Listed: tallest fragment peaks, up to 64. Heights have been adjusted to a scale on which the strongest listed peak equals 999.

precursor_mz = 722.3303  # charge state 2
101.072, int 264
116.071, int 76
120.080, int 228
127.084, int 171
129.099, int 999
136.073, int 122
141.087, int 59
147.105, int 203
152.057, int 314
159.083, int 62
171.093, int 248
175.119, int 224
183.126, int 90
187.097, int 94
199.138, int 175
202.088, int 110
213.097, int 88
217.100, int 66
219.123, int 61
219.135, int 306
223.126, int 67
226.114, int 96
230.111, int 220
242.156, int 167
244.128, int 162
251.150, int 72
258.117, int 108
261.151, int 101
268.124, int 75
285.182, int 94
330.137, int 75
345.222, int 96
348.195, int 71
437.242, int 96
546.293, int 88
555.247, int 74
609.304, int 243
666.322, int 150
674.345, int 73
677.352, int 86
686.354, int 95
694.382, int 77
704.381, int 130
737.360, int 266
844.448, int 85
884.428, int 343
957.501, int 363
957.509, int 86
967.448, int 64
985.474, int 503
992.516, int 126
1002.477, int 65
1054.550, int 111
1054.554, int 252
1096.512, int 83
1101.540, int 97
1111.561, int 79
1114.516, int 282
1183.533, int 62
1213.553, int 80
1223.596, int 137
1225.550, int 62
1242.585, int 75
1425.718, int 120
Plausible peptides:
1. SNQETFANDYVR	99%
Mods: none | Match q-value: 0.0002 | Neutral mass: 1442.646 Da | Peptide ends: one end was not made by the enzyme
Fragment annotation:
175.119 y1
666.322 y5
737.360 y6
884.428 y7
985.474 y8
1114.516 y9
1242.585 y10
330.137 b3
1096.512 y9-H2O
1225.550 y10-NH3
101.072 immonium Q
120.080 immonium F
136.073 immonium Y

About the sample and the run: Peptides were generated by digestion with trypsin.